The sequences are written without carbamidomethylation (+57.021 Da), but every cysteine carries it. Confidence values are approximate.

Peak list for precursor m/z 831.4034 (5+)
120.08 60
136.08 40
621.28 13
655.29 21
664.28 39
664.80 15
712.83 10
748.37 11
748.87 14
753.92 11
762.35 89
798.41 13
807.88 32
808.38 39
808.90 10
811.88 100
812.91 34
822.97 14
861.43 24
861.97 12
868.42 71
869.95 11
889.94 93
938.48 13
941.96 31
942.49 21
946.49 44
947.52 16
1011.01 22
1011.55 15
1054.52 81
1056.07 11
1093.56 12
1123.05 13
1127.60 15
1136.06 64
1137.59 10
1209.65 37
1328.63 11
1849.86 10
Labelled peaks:
m/z 861.43: y14^2
m/z 889.94: y15^2 +G
m/z 946.49: y16^2 +I
m/z 1011.01: y17^2 +E
m/z 1054.52: y18^2 +S
m/z 1136.06: y19^2 +Y
m/z 664.28: b12^2
m/z 762.35: b14^2 +PV
m/z 811.88: b15^2 +V
m/z 868.42: b16^2 +I
m/z 941.96: b17^2 +F
m/z 120.08: imm. F
m/z 136.08: imm. Y
Proposed peptide: GDHRYPSSNPESPVVIFYSEIGSEEFSNFHRQLISK
How sure: 0.90
Not ruled out: none found
Molecular formula: C186H274N50O59; Error: -4.1 ppm; Share of listed intensity explained: 63%; Cleavages seen: 10 of 35; From protein: UDP-glucose:glycoprotein glucosyltransferase 1 (UGGT1, Q9NYU2); Protein positions: 182-217; Protein's organism: Homo sapiens; Measured neutral mass: 4151.981 Da; Order not shown by the fragments: G1-S12, P13-V14, S23-K36

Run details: The sample analysed here came from Homo sapiens. Peptides were produced with trypsin as the protease. Dissociation method: HCD.